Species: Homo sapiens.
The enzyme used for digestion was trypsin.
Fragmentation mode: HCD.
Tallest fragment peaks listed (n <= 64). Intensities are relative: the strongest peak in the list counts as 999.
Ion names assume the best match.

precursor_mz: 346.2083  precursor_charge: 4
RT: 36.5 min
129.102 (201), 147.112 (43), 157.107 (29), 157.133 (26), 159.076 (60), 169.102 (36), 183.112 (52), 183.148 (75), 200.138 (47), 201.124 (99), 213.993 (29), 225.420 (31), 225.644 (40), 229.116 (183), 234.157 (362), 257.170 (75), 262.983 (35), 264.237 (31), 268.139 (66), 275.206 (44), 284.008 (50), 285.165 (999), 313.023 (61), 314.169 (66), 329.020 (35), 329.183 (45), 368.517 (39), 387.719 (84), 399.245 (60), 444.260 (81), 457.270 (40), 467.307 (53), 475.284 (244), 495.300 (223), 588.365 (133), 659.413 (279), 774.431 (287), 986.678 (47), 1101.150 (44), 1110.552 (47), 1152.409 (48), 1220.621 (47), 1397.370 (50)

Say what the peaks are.
147.112 y1
275.206 y2
475.284 y4
588.365 y5
774.431 y7
387.719 y7 2+
444.260 y8 2+
285.165 b2
495.300 b4
129.102 y1-H2O
457.270 y4-H2O
268.139 b2-NH3
257.170 a2
467.307 a4
200.138 int. AK
201.124 int. LD-CO
229.116 int. LD
314.169 int. AIE

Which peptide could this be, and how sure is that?
RQPILDAIEAKK, confident, 99%

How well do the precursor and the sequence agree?
The m/z should be 346.2095 in theory, so the error is -3.5 ppm.